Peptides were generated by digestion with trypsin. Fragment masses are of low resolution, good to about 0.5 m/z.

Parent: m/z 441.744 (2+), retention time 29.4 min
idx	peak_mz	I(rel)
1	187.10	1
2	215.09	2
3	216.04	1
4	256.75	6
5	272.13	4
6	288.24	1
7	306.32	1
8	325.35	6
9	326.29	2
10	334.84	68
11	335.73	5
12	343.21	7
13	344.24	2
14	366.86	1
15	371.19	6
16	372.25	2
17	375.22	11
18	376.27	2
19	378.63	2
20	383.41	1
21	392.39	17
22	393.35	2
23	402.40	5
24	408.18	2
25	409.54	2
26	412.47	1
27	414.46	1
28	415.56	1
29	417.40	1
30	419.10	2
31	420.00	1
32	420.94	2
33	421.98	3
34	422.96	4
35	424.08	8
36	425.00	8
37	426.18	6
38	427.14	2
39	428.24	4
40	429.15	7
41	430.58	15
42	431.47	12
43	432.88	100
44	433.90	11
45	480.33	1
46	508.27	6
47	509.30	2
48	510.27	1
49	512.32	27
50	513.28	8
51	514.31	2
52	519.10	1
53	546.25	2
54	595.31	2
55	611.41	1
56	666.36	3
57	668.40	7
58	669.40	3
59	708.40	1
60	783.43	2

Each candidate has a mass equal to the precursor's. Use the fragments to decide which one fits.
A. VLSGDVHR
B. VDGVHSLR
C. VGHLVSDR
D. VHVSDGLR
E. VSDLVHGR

Choose B, VDGVHSLR. Matched b and y ions per candidate: 4 for A, 16 for B, 3 for C, 7 for D and 7 for E.

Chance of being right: 0.99
Peaks accounted for:
| m/z | ion |
|---|---|
| 375.22 | y3 |
| 512.32 | y4 |
| 256.75 | y4++ |
| 668.40 | y6 |
| 334.84 | y6++ |
| 392.39 | y7++ |
| 215.09 | b2 |
| 272.13 | b3 |
| 371.19 | b4 |
| 508.27 | b5 |
| 595.31 | b6 |
| 343.21 | a4 |
| 432.88 | p-H2O++ |
| 372.25 | b4 isotope |
| 376.27 | y3 isotope |
| 509.30 | b5 isotope |
| 513.28 | y4 isotope |
| 669.40 | y6 isotope |